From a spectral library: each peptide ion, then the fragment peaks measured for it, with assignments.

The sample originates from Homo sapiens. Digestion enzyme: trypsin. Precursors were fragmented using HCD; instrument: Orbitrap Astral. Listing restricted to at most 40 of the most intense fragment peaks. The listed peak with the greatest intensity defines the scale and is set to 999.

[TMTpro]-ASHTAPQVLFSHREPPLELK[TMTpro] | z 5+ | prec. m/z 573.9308
mz:110.071; ab:353; id:immonium H | mz:120.081; ab:221; id:immonium F | mz:226.118; ab:252; id:internal PQ | mz:286.677; ab:111 |
mz:300.677; ab:129; id:b3^2+ | mz:305.217; ab:101 | mz:325.187; ab:107; id:internal PQV | mz:328.198; ab:117 |
mz:329.185; ab:130 | mz:342.193; ab:157; id:b4-H2O^2+ | mz:351.198; ab:291; id:b4^2+ | mz:377.710; ab:218; id:b5-H2O^2+ |
mz:386.718; ab:296; id:b5^2+ | mz:418.297; ab:124 | mz:450.315; ab:116 | mz:451.319; ab:999; id:y1 |
mz:482.757; ab:104 | mz:487.016; ab:111 | mz:487.262; ab:246 | mz:490.268; ab:101; id:b7-H2O^2+ |
mz:491.514; ab:138 | mz:491.765; ab:240 | mz:492.019; ab:301 | mz:499.272; ab:313; id:b7^2+ |
mz:517.366; ab:182 | mz:534.812; ab:164 | mz:548.806; ab:321; id:b8^2+ | mz:564.402; ab:549; id:y2 |
mz:571.131; ab:106 | mz:596.315; ab:286 | mz:622.665; ab:101; id:b14^3+ | mz:655.023; ab:147; id:b15^3+ |
mz:655.353; ab:277; id:b15^3+ 13C | mz:693.447; ab:225; id:y3 | mz:701.385; ab:159; id:b4 | mz:755.938; ab:129 |
mz:768.081; ab:176; id:b18^3+ | mz:772.422; ab:276; id:b5 | mz:934.000; ab:108 | mz:1203.285; ab:107
Estimated confidence: 0.99